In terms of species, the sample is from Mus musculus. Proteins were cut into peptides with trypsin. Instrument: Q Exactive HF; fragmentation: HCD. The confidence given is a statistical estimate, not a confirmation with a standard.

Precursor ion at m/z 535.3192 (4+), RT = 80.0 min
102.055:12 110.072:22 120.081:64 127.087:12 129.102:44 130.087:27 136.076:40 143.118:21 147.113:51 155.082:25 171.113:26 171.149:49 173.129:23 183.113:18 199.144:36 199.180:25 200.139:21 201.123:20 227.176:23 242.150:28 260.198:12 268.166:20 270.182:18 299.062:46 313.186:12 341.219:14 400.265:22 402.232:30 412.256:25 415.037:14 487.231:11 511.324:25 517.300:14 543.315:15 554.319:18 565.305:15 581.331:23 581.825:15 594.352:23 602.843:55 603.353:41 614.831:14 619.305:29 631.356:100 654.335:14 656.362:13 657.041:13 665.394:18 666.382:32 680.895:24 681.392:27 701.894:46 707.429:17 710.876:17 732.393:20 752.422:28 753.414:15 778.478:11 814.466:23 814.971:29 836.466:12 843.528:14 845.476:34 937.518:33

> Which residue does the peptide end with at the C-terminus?
K, lysine.

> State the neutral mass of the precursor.
First m/z − 1.00728, then × 4: 2137.248 Da.

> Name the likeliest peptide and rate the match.
#1 VVAVAAPGLVGPGLTELGHPRK: very high

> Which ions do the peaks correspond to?
- y12++, 631.356
- y11++, 602.843
- y1+, 147.113
- a2+, 171.149
- y1-H2O+, 129.102
- b2+, 199.144
- y8+, 937.518
- y11+++, 402.232
- y16++ isotope, 814.971
- int AVA, 242.150
- y13++ isotope, 681.392
- y1-NH3+, 130.087
- b6+, 511.324
- y13++, 680.895
- y16++, 814.466
- y5+, 594.352
- immonium H, 110.072
- y3+, 400.265
- int PGL, 268.166
- y10++, 554.319
- b3+, 270.182
- b8+, 665.394
- y6+, 707.429
- y16+++, 543.315
- int VAVA, 341.219
- y9-NH3++, 517.300
- immonium E, 102.055
- y7+, 836.466
- int AVAA, 313.186
- b9+, 778.478

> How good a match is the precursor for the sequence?
The error is +4.9 ppm, given a calculated m/z of 535.3166.

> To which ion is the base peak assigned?
At m/z 631.356: y12++, corresponding to the last 12 residues (GPGLTELGHPRK), charge 2+.

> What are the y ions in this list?
y1, y3, y5, y6, y7, y8, y10, y11, y12, y13 and y16.